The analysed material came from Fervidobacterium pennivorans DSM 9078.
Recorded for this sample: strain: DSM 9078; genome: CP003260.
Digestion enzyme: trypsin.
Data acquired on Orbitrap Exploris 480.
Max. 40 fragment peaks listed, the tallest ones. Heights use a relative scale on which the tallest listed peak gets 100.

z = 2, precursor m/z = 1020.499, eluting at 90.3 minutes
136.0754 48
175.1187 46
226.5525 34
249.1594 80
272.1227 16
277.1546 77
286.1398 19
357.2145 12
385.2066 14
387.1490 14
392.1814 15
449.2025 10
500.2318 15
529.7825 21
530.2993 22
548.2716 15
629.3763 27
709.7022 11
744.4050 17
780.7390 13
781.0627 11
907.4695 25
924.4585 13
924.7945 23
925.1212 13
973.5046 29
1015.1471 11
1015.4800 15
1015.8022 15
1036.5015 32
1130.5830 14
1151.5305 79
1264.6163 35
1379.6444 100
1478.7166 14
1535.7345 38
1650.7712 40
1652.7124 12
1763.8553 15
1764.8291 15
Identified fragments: y(1) +R (175.1187) | y(4) +NQL (530.2993) | y(5) +V (629.3763) | y(6) +D (744.4050) | y(7) +Y (907.4695) | y(8) +E (1036.5015) | y(9) +D (1151.5305) | y(10) +I (1264.6163) | y(11) +D (1379.6444) | y(12) +V (1478.7166) | y(13) +G (1535.7345) | y(14) +D (1650.7712) | y(15) +L (1763.8553) | b(2) +IY (277.1546) | a(2) (249.1594) | internal DGV (272.1227) | internal LDG (286.1398) | internal LDGV (385.2066) | internal DGVD (387.1490) | internal YLD (392.1814) | internal YLDG (449.2025) | imm. Y (136.0754)
Peptide: IYLDGVDIDEYDVNQLR (confidence 99%)
Calculated mass: 2038.9848 Da | Matched intensity: 73% | Backbone bonds with an ion: 13 of 16 | Source protein: Amino acid ABC transporter ATP-binding protein, PAAT family (Ferpe_1206, H9UCQ1) | Position in protein: 79-95 | Protein's organism: Fervidobacterium pennivorans | Observed mass: 2038.983 Da